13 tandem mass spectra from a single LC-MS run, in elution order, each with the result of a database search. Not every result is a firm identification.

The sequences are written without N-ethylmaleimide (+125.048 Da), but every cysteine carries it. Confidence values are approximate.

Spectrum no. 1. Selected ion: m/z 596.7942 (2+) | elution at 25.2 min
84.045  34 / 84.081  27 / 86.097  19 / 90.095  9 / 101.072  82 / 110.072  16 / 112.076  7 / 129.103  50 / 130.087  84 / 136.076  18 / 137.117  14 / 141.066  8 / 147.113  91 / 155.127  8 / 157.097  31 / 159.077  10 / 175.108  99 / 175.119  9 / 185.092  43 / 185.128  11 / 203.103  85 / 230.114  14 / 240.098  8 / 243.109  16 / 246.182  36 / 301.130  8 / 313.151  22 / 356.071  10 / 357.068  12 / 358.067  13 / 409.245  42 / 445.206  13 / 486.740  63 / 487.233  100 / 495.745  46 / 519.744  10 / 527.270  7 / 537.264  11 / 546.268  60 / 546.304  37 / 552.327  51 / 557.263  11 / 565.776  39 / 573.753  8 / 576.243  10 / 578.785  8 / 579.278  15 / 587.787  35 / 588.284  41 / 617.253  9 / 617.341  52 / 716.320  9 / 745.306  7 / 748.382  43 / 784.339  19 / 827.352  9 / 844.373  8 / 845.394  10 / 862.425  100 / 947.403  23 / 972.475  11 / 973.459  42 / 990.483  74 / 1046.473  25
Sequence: TTQNMAHYVK
Estimated confidence: firm
Other contenders: none
Ions assigned:
y(8)-NH3^2: 487.233
y(7): 862.425
a(2): 175.108
y(1): 147.113
b(2): 203.103
y(1)-NH3: 130.087
Imm-Q: 101.072
y(8): 990.483
y(9)^2: 546.268
y(5): 617.341
y(1)-H2O: 129.103
y(8)^2: 495.745
y(6): 748.382
b(2)-H2O: 185.092
y(3): 409.245
y(8)-NH3: 973.459
parent-NH3^2: 588.284
y(4): 546.304
y(2): 246.182
parent-H2O^2: 587.787
Imm-Q-NH3: 84.045
Imm-K-NH3: 84.081
b(9): 1046.473
b(8): 947.403
b(3)-H2O: 313.151
b(7): 784.339
Imm-Y: 136.076
Imm-H: 110.072
QN internal: 243.109
TQ internal: 230.114
b(4): 445.206
y(9)-H2O^2: 537.264
y(7)-NH3: 845.394
b(5): 576.243
HY internal: 301.130

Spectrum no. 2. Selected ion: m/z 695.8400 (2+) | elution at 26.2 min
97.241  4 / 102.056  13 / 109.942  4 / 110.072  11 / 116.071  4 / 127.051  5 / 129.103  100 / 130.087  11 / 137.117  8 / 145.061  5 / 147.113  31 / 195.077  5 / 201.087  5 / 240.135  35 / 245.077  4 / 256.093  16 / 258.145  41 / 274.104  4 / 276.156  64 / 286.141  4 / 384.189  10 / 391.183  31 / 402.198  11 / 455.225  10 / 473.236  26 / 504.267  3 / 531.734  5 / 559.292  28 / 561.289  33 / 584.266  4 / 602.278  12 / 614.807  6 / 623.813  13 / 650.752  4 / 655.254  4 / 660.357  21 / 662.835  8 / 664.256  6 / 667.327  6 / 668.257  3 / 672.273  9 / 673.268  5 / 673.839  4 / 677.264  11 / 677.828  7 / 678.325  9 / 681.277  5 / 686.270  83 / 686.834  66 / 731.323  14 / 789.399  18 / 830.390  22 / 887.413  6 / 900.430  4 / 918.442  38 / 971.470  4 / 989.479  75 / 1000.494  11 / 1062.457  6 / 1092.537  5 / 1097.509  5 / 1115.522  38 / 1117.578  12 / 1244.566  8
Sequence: GSEKAEEVGIDEK
Estimated confidence: firm
Other contenders: none
Ions assigned:
y(1)-H2O: 129.103
y(9): 989.479
parent-H2O^2: 686.834
y(2): 276.156
y(2)-H2O: 258.145
b(11): 1115.522
y(8): 918.442
y(5): 561.289
y(1): 147.113
y(3): 391.183
y(10)^2: 559.292
b(5): 473.236
b(8): 830.390
y(6): 660.357
y(7): 789.399
b(3)-H2O: 256.093
b(7): 731.323
Imm-E: 102.056
y(11)^2: 623.813
y(10): 1117.578
b(6): 602.278
b(10): 1000.494
y(1)-NH3: 130.087
b(4): 402.198
b(5)-H2O: 455.225
b(4)-H2O: 384.189
b(12): 1244.566
y(11)-H2O^2: 614.807
b(9): 887.413
y(12)^2: 667.327
b(2): 145.061
b(11)-H2O: 1097.509
AE internal: 201.087
b(2)-H2O: 127.051
y(8)-H2O: 900.430
b(3): 274.104
DE internal: 245.077
b(6)-H2O: 584.266
y(9)-H2O: 971.470
EVG internal: 286.141
y(4): 504.267

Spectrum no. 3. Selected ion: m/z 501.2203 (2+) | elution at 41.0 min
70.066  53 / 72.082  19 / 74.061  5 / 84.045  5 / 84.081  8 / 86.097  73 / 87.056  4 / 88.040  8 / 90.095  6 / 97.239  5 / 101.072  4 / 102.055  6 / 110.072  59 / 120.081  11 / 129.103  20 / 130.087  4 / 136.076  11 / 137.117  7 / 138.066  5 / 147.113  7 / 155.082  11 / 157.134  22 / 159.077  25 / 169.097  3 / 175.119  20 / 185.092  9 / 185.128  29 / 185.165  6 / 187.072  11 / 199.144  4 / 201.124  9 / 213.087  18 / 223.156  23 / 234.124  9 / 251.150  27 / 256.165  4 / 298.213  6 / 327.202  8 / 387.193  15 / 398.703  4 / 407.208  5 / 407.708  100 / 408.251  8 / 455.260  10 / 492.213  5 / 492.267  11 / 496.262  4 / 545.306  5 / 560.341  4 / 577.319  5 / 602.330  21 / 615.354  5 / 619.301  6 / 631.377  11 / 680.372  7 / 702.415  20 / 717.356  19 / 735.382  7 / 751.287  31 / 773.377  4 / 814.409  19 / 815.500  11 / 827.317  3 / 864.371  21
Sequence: HLM[Oxidation]SNCR
Estimated confidence: speculative
Other contenders: none
Ions assigned:
Imm-L/I: 86.097
Imm-H: 110.072
y(5): 751.287
b(2): 251.150
a(2): 223.156
y(6): 864.371
y(1): 175.119
parent-H2O^2: 492.213
Imm-N: 87.056
b(6): 827.317

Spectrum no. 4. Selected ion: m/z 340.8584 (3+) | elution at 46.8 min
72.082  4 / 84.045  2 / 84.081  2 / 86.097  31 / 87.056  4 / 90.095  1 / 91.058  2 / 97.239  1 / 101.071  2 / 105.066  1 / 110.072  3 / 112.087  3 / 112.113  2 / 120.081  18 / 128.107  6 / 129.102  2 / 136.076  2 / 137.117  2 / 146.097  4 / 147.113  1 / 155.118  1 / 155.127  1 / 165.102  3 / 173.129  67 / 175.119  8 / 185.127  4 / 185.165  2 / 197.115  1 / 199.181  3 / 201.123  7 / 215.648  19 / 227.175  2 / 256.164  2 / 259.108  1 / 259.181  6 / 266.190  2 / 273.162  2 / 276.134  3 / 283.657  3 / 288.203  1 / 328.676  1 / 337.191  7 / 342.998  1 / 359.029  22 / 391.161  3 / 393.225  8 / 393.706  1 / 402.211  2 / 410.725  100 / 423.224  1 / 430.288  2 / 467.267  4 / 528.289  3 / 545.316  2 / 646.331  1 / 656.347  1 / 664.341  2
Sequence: SIFQDVRR
Estimated confidence: firm
Other contenders: none
Ions assigned:
y(6)^2: 410.725
a(2): 173.129
Imm-L/I: 86.097
y(3)^2: 215.648
Imm-F: 120.081
y(1): 175.119
y(5)^2: 337.191
b(2): 201.123
y(7)^2: 467.267
Imm-V: 72.082
FQ internal: 276.134
y(4)-NH3: 528.289
Imm-R-NH3: 112.087
FQD internal: 391.161
y(6)-NH3^2: 402.211
y(4)^2: 273.162
Imm-Q-NH3: 84.045
y(4): 545.316
Imm-Q: 101.071
y(3): 430.288
y(5)-NH3: 656.347
y(5)-NH3^2: 328.676

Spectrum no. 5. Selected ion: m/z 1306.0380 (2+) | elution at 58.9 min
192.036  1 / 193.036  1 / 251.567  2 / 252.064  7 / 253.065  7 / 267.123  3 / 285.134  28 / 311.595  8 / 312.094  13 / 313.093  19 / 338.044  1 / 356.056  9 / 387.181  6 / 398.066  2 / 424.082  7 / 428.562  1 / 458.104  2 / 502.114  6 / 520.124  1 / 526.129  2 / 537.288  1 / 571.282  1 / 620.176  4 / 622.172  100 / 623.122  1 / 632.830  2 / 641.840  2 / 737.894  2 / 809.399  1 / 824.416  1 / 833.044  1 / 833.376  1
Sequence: unidentified

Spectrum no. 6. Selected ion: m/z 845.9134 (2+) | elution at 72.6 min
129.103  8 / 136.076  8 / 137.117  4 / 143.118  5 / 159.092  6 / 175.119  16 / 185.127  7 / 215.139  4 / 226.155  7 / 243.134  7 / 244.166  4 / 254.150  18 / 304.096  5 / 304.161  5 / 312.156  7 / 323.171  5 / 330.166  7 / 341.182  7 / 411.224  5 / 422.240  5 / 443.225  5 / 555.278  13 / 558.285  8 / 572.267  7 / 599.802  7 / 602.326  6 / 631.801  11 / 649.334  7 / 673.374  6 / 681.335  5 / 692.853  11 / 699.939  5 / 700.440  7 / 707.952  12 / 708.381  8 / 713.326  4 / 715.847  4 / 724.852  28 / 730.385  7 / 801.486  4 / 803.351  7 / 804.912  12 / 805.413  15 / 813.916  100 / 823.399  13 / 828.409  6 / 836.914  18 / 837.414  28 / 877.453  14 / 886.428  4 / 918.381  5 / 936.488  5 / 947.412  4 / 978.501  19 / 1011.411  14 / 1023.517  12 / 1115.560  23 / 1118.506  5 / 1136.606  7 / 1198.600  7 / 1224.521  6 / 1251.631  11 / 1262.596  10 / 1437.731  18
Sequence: LESVM[Oxidation]HTFQNAIER
Estimated confidence: firm
Other contenders: none
Ions assigned:
parent-CH4SO^2: 813.916
parent-H2O^2 M+1: 837.414
y(12)^2: 724.852
y(9): 1115.560
y(8): 978.501
parent-H2O^2: 836.914
y(1): 175.119
y(7): 877.453
y(12)-CH4SO^2: 692.853
y(10)^2: 631.801
y(10): 1262.596
y(9)^2: 558.285
y(6): 730.385
b(3): 330.166
y(11)-CH4SO^2: 649.334
b(2): 243.134
b(3)-H2O: 312.156
y(10)-CH4SO: 1198.600
y(10)-CH4SO^2: 599.802
y(5): 602.326
y(2): 304.161
b(4)-H2O: 411.224
y(11)^2: 681.335
b(6): 713.326
y(12)-H2O^2: 715.847
a(2): 215.139

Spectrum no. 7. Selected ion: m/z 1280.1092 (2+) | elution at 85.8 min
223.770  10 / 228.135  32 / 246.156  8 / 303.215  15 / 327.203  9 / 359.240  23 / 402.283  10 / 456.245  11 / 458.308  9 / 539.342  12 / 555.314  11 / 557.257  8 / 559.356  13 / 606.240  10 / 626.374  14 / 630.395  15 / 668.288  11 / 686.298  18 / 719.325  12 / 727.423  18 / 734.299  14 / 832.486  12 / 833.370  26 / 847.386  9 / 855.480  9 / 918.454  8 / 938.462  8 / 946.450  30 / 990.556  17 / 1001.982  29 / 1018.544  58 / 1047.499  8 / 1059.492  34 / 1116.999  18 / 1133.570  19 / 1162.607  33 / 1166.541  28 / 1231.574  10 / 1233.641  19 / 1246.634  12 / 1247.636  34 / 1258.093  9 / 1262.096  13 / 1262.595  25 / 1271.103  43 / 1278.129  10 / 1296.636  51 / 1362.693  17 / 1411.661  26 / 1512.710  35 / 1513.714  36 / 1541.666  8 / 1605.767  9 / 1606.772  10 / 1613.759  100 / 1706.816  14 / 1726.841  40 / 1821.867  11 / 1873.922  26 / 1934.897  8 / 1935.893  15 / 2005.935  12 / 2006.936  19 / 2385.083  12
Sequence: VQVDDEFITTDYDYQTSHVKR
Estimated confidence: firm
Other contenders: none
Ions assigned:
y(13): 1613.759
y(8): 1018.544
y(10): 1296.636
parent-H2O^2: 1271.103
y(14): 1726.841
y(12) M+1: 1513.714
y(12): 1512.710
y(17)^2: 1059.492
b(2): 228.135
b(8): 946.450
y(16)^2: 1001.982
y(19)^2: 1166.541
b(7): 833.370
y(15): 1873.922
y(11): 1411.661
y(9): 1133.570
b(6): 686.298
y(6): 727.423
y(18)^2: 1116.999
y(2): 303.215
y(5): 626.374
y(4): 539.342
b(20): 2385.083
b(6)-H2O: 668.288
y(3): 402.283
b(3): 327.203
y(7): 855.480
b(5): 557.257
a(8): 918.454
b(9): 1047.499
b(13): 1541.666

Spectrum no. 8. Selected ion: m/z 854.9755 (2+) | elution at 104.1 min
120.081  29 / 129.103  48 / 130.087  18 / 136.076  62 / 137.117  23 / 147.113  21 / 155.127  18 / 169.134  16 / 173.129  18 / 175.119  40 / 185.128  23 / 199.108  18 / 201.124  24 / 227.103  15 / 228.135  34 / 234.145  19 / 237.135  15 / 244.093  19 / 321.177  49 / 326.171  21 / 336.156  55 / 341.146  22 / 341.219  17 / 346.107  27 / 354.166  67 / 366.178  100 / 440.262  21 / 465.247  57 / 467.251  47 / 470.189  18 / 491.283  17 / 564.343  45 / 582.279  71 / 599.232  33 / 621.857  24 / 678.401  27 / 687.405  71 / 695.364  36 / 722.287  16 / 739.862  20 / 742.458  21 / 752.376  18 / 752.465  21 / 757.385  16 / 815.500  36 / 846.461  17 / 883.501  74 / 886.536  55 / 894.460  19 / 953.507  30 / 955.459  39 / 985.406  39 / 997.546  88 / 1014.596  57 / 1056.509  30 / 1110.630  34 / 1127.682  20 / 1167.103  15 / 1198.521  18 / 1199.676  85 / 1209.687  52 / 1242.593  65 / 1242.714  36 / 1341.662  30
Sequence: no confident match

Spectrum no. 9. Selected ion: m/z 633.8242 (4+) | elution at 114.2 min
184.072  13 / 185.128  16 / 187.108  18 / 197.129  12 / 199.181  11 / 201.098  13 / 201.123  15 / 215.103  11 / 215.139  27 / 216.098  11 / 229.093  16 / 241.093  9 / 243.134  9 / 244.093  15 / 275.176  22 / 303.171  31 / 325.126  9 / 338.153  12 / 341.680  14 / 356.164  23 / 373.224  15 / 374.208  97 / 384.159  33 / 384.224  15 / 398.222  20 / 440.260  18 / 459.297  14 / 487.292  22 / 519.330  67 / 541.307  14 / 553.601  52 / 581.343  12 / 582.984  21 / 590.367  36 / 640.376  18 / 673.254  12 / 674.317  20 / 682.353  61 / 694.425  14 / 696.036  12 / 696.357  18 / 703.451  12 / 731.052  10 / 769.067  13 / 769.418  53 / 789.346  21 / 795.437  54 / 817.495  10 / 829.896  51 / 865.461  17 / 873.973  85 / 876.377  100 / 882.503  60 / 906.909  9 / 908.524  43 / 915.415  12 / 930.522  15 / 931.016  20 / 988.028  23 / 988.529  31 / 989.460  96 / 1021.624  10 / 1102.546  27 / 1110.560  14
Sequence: GGGGGGSQDLPMRPVDFSNLAPFKK
Estimated confidence: good
Other contenders: none
Ions assigned:
y(15)^2: 873.973
y(4): 519.330
y(5): 590.367
y(17)^2 M+1: 988.529
y(17)^2: 988.028
y(15)^3: 582.984
y(16)^2 M+1: 931.016
y(15)-NH3^2: 865.461
b(4): 229.093
PFK internal: 373.224
y(16)^2: 930.522
a(4): 201.098
y(6): 703.451
b(9): 673.254
b(19)^2: 915.415
y(7): 817.495
b(19)-NH3^2: 906.909
b(6)-H2O: 325.126
Likely co-fragmented peptide: DVKPQNLLISDCGELK (3+), giving b(2) 215.103, y(5) 674.317, b(6) 682.353, y(6) 789.346, b(7) 795.437, y(7) 876.377, b(8) 908.524, y(8) 989.460, y(9) 1102.546

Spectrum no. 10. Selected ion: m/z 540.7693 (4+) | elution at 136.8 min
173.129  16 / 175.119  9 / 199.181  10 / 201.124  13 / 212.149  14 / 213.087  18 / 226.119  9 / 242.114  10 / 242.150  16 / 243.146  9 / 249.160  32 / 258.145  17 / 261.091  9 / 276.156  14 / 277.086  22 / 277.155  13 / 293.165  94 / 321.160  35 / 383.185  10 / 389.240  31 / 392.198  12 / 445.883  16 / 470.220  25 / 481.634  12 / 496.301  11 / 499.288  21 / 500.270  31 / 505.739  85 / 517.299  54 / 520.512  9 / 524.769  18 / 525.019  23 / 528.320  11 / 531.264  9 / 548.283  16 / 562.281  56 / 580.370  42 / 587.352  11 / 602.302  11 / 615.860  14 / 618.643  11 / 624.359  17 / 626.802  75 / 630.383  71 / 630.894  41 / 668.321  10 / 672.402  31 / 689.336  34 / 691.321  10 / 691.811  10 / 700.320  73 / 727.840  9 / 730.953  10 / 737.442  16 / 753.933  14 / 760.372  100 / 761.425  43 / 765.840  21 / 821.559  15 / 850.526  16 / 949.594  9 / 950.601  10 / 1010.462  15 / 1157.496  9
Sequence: KNPDAFHEAIEM[Oxidation]MLQLEK
Estimated confidence: firm
Other contenders: none
Ions assigned:
b(9)^2: 505.739
b(11)^2: 626.802
b(12)^2: 700.320
y(5): 630.383
b(10)^2: 562.281
y(4): 517.299
y(6): 761.425
y(4)-NH3: 500.270
y(3): 389.240
b(8)^2: 470.220
parent-CH4SO^4 M+1: 525.019
EM[Oxidation] internal: 277.086
b(13)^2: 765.840
y(4)-H2O: 499.288
parent-CH4SO^4: 524.769
PD internal: 213.087
y(2)-H2O: 258.145
LQ internal: 242.150
b(9): 1010.462
y(2): 276.156
b(12)-NH3^2: 691.811
b(12)-H2O^2: 691.321
b(2)-NH3: 226.119
b(2): 243.146
Likely co-fragmented peptide: GTTVTPIVLLQALHR (3+), giving y(1) 175.119, y(4) 496.301, y(5) 624.359, y(6) 737.442, y(7) 850.526, y(8) 949.594

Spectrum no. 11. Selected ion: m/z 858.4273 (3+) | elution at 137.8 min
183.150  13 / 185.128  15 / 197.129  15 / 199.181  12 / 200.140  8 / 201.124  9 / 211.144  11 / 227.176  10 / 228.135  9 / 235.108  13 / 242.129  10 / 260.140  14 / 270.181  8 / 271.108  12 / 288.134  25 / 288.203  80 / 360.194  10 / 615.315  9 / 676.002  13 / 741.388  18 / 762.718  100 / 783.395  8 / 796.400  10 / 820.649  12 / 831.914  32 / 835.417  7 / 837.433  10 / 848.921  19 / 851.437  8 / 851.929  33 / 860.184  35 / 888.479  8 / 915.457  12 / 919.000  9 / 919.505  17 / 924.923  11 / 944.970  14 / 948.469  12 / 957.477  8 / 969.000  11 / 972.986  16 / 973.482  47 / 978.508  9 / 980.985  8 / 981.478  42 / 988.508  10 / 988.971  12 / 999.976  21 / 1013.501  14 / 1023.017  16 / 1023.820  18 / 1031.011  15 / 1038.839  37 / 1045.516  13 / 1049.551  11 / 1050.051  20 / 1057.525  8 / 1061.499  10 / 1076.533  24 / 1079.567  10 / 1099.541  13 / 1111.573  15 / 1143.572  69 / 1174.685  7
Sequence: WTPVIKDIM[Oxidation]EDCIEDKLDLR
Estimated confidence: good
Other contenders: none
Ions assigned:
y(18)^3: 762.718
y(2): 288.203
y(18)^2: 1143.572
b(2): 288.134
y(18)-CH4SO^2: 1111.573
a(2): 260.140
y(16)^2: 1045.516
y(15)^2: 988.971
y(14)^2: 924.923
y(19)^3: 796.400
b(10)^2: 615.315
y(7): 888.479

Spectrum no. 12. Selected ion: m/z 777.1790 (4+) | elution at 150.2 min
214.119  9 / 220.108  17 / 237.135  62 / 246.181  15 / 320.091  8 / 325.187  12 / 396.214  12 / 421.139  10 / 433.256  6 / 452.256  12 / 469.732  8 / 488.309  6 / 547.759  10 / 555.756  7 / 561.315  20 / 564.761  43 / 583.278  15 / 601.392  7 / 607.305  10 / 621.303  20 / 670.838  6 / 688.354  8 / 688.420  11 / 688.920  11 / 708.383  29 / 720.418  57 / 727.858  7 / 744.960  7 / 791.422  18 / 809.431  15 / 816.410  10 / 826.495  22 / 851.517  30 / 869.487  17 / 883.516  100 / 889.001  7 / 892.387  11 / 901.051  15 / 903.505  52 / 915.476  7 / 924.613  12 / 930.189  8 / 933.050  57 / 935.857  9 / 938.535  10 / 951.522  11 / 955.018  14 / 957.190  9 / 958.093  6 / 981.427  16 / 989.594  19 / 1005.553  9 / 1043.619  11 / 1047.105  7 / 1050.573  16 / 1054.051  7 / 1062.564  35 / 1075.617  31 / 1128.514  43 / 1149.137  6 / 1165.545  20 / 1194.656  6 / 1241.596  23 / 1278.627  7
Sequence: VHPVGAFTM[Oxidation]GDLVNVIPM[Oxidation]RDPLILLEVK
Estimated confidence: firm
Other contenders: none
Ions assigned:
y(15)^2: 883.516
b(2): 237.135
y(16)^2: 933.050
y(12)^2: 720.418
b(11)^2: 564.761
b(11): 1128.514
y(19)^2: 1075.617
y(15)-CH4SO^2: 851.517
b(7): 708.383
b(12): 1241.596
y(14)^2: 826.495
b(6): 561.315
b(12)^2: 621.303
y(17)^2: 989.594
b(8)-H2O: 791.422
b(8): 809.431
y(2): 246.181
y(16)-CH4SO^2: 901.051
PVGA internal: 325.187
b(8)-H2O^2: 396.214
y(8): 924.613
y(19)-CH4SO^2: 1043.619
y(12)-CH4SO^2 M+1: 688.920
y(12)-CH4SO^2: 688.420
TM[Oxidation]GD internal: 421.139
y(26)^3: 957.190
VN internal: 214.119
M[Oxidation]GD internal: 320.091
b(9)-H2O^2: 469.732
b(14)^2: 727.858
y(18)^2: 1047.105
y(5): 601.392
b(11)-H2O^2: 555.756
y(20)^2: 1149.137
b(13)^2: 670.838
b(4): 433.256
y(4): 488.309

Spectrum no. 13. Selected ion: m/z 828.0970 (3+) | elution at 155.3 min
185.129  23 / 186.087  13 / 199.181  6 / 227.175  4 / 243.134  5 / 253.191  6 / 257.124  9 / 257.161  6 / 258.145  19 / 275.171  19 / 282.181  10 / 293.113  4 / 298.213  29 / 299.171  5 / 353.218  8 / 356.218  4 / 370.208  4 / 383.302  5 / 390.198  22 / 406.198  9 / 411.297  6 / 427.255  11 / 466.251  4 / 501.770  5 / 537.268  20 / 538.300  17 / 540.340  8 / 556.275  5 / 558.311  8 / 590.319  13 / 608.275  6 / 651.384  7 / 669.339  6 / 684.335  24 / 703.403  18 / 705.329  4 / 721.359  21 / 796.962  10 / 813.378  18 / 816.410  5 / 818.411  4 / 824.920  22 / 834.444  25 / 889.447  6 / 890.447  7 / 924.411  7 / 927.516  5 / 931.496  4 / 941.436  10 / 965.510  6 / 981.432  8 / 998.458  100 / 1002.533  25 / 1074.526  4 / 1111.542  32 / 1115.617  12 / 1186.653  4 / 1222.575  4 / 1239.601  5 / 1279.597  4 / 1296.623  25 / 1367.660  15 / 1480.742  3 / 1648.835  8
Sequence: LAIIEYMPALAGQLGQEFFDQK
Estimated confidence: firm
Other contenders: none
Ions assigned:
y(8): 998.458
y(9): 1111.542
b(3): 298.213
b(7): 834.444
b(9): 1002.533
y(11): 1296.623
y(5): 684.335
b(2): 185.129
y(15)^2: 824.920
y(3): 390.198
y(4): 537.268
y(2): 275.171
y(2)-NH3: 258.145
y(6): 813.378
b(6): 703.403
PALAGQ internal: 538.300
y(12): 1367.660
GQ internal: 186.087
b(10): 1115.617
AIIE internal: 427.255
PAL internal: 282.181
y(7): 941.436
AGQ internal: 257.124
IEY internal: 406.198
y(15): 1648.835
b(5): 540.340
y(8)-NH3: 981.432
PALA internal: 353.218
y(16)^2: 890.447
y(7)-NH3: 924.411
y(2)-H2O: 257.161
b(4): 411.297
II-CO internal: 199.181
IE internal: 243.134
a(4): 383.302
y(15)-NH3^2: 816.410
GQL internal: 299.171
y(10): 1239.601
y(9)^2: 556.275
IIE internal: 356.218
y(11)-NH3: 1279.597
II internal: 227.175
y(10)-NH3: 1222.575
b(11): 1186.653
LAGQ internal: 370.208
b(8): 931.496
EY internal: 293.113
y(13): 1480.742

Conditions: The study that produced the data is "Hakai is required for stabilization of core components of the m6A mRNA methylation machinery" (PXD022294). Sample source (organism): Drosophila melanogaster. Digestion: trypsin. Fragmentation was carried out by HCD, with Q Exactive Plus as the instrument.